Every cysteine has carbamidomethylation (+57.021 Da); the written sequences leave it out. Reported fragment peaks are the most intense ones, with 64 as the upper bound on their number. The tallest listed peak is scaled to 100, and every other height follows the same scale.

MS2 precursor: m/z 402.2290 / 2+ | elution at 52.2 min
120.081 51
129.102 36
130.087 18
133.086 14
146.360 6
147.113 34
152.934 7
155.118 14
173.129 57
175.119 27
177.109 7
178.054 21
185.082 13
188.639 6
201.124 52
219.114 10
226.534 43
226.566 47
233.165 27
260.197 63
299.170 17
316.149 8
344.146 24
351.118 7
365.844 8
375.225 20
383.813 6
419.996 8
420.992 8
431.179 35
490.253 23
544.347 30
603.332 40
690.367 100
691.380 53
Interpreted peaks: 129.102 -> y1-H2O, 130.087 -> y1-NH3, 147.113 -> y1, 173.129 -> a2, 201.124 -> b2, 260.197 -> y2, 316.149 -> int(SLD), 344.146 -> int(LDD), 375.225 -> y3, 431.179 -> int(SLDD), 490.253 -> y4, 603.332 -> y5, 690.367 -> y6
Peptide call: LSLDDLK (prob. 98%)
Modified residues: none | Formula: C35H62N8O13 | Monoisotopic mass: 802.4436 Da | Order not fixed by the main ion series: none

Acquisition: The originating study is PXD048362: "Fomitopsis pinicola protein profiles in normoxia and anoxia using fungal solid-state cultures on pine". Material from Fomitopsis pinicola was analysed. Proteins were subjected to digestion with trypsin. MS/MS acquired on Orbitrap Exploris 480.